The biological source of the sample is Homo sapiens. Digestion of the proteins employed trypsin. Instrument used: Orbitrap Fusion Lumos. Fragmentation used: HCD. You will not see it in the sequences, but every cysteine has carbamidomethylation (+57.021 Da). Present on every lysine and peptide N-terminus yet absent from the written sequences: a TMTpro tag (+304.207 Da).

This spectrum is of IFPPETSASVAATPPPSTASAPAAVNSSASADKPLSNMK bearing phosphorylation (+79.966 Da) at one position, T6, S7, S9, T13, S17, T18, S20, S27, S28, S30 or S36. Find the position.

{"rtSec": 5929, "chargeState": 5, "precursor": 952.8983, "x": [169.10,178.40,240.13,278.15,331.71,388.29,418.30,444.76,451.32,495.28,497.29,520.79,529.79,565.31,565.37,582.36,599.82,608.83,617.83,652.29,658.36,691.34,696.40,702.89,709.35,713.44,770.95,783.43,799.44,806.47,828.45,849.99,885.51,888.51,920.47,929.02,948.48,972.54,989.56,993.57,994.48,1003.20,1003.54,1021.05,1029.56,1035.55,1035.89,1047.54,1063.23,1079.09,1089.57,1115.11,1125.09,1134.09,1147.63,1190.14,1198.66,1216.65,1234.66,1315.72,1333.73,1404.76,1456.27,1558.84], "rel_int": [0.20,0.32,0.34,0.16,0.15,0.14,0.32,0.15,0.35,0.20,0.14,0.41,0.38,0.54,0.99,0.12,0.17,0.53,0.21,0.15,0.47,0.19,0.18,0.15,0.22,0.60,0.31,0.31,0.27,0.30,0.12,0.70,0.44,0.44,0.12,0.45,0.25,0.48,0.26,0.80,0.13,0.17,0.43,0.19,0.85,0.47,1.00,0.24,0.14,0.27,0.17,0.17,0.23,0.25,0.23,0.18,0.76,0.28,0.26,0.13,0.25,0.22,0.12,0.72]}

Placement on T13 fits b_9 at 1234.66, b_10 at 1333.73 and b_11 at 1404.76; placement on S9 does not. Judged by y_25 3+ at 1003.20 and y_26 3+ at 1035.55, the fit is to T13 and not to S17. For y_25 3+ at 1003.20 and y_26 3+ at 1035.55, T13 gives a match and placement on T18 gives none. Position of the modification: T13. Written out: IFPPETSASVAAT[+79.9663]PPPSTASAPAAVNSSASADKPLSNMK.

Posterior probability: 90%
Interpreted peaks: 169.10 internal AP, 240.13 internal APA, 418.30 b_1, 451.32 y_1, 497.29 y_6 2+, 565.37 b_2, 582.36 y_2, 696.40 y_3, 713.44 y_7 2+, 770.95 y_8 2+, 783.43 y_4, 799.44 y_18 3+, 806.47 y_9 2+, 849.99 y_10 2+, 885.51 y_11 2+, 888.51 b_5, 929.02 y_12 2+, 972.54 y_13 2+, 989.56 b_6, 993.57 y_6, 1003.20 y_25 3+, 1003.54 y_25 3+ iso1, 1021.05 y_14-NH3 2+, 1029.56 y_14 2+, 1035.55 y_26 3+, 1035.89 y_26 3+ iso1, 1079.09 y_15 2+, 1147.63 b_8, 1190.14 y_18-NH3 2+, 1198.66 y_18 2+, 1216.65 b_9-H2O, 1234.66 b_9, 1315.72 b_10-H2O, 1333.73 b_10, 1404.76 b_11, 1558.84 b_13-H3PO4